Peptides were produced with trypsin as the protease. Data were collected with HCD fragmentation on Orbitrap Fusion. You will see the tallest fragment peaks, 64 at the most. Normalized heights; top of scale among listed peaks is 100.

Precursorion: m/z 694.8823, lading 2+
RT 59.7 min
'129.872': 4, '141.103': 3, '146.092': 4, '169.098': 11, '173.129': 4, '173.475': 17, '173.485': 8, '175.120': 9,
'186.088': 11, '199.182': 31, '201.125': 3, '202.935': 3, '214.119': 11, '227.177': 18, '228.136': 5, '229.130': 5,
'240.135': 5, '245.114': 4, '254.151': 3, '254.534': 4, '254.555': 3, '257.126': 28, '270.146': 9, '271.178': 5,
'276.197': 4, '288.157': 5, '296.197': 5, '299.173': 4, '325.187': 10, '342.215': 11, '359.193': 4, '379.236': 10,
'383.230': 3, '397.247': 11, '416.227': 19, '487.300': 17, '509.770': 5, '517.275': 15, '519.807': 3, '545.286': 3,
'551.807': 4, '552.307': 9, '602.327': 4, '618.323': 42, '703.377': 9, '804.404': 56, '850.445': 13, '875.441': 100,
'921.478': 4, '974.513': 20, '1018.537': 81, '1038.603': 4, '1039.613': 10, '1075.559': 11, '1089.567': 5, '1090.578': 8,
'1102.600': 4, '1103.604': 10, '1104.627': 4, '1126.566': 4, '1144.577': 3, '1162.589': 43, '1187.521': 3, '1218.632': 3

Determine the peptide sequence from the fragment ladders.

The neutral mass of the precursor (m/z 694.8823, 2+) is 1387.750 Da.

Start at 19.018 (water plus a proton) and follow the y series from the C-terminus:
y1 175.120: +156.102 = R
y 416.227: +241.107 = a gap that this step does not resolve
y 517.275: +101.048 = T
y 618.323: +101.048 = T
y 804.404: +186.081 = W
y 875.441: +71.037 = A
y 974.513: +99.072 = V
y 1075.559: +101.046 = T
y 1162.589: +87.030 = S
MH+ exceeds the last y ion by 226.17, corresponding to tentatively L/I + L/I

These singly charged ions give only part of the sequence: (226.17 Da)STVAWTT(241.107 Da)R.

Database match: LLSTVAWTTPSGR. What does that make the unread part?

LL weighs 226.168, for the gap of 226.17.
PSG weighs 241.106, for the gap of 241.107.
The whole peptide comes to 1387.746 Da, against 1387.750 measured.

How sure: very high
Annotation: 875.441 = y8, 804.404 = y7, 1162.589 = y11, 618.323 = y6, 199.182 = a2, 974.513 = y9, 416.227 = y4, 227.177 = b2, 517.275 = y5, 397.247 = b4-H2O, 1075.559 = y10, 270.146 = int(STV-H2O), 175.120 = y1, 288.157 = int(STV), 296.197 = b3-H2O, 173.129 = int(LS-CO), 359.193 = int(STVA), 201.125 = int(LS), 1144.577 = y11-H2O